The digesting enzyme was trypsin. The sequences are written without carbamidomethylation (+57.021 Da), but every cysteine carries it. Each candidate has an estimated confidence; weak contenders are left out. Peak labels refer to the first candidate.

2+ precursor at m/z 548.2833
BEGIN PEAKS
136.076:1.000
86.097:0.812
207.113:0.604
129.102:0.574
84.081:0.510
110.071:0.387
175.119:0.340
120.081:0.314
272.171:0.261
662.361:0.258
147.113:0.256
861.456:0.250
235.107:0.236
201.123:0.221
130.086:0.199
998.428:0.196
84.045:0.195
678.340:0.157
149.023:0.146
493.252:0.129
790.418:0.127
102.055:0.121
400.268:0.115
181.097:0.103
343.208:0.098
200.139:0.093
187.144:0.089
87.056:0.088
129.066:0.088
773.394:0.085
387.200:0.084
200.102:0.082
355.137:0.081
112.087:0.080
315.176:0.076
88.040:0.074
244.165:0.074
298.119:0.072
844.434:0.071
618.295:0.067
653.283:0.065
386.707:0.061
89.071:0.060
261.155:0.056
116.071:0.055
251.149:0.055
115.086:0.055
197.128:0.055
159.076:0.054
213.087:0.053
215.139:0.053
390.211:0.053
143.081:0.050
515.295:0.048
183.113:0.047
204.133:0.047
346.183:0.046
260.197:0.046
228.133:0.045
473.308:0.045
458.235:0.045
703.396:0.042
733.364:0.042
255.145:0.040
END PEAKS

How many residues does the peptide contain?
Its length is 9 residues.

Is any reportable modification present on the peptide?
Negative.

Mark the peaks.
147.113 y1 +K | 244.165 y2 +P | 400.268 y3 +R | 515.295 y4 +D | 662.361 y5 +F | 790.418 y6 +Q | 861.456 y7 +A | 235.107 b2 +AY | 129.102 y1-H2O | 130.086 y1-NH3 | 773.394 y6-NH3 | 386.707 y6-H2O++ | 387.200 y6-NH3++ | 844.434 y7-NH3 | 207.113 a2 | 84.045 imm(Q-NH3) | 84.081 imm(K-NH3) | 88.040 imm(D) | 112.087 imm(R-NH3) | 120.081 imm(F) | 136.076 imm(Y)

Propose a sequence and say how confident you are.
AYAQFDRPK
Chance of being right: 0.99

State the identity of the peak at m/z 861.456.
At m/z 861.456 the ion is y7, which denotes the last 7 residues (AQFDRPK), charge 1+.